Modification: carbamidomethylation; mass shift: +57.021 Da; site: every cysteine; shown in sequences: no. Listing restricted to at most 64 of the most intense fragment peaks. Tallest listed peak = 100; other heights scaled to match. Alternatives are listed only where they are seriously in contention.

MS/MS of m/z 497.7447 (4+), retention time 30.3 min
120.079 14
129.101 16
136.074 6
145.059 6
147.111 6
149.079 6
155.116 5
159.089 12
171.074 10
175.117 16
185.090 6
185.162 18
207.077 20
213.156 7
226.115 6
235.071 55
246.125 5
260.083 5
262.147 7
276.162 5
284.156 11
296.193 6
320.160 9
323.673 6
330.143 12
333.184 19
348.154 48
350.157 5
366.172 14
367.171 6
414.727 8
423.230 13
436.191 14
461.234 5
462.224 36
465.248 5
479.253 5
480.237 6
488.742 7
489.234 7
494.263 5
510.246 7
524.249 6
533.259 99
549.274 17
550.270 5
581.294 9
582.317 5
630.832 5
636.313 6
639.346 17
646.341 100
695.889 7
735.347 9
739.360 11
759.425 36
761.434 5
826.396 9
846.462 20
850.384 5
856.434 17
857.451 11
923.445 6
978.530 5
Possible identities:
* QSSGDRPSLHPSSASAFTR, 99%
PTMs: none | Precursor mass error: -0.5 ppm | Share of listed intensity explained: 26% | Bonds covered: 8 of 18 | Measured neutral mass: 1986.950 Da
Annotated peaks: 533.259 (b10++), 462.224 (y9++), 175.117 (y1+), 120.079 (immonium F), 423.230 (y3+), 739.360 (y7+), 826.396 (y8+), 581.294 (y5+), 524.249 (b10-H2O++), 923.445 (y9+), 276.162 (y2+), 260.083 (SGD internal), 494.263 (y4+)

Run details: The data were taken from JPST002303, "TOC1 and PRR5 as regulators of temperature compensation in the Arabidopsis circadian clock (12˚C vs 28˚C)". The sample was taken from Arabidopsis thaliana. The study asks how the Arabidopsis circadian clock keeps a period near 24 h across ambient temperatures, focusing on the clock proteins TOC1 and PRR5 and their temperature-dependent degradation by the E3 ligase LKP2. These proteomics runs compare plants at 12 °C and 28 °C. Digest: trypsin. Acquired on Orbitrap Exploris 480 with HCD.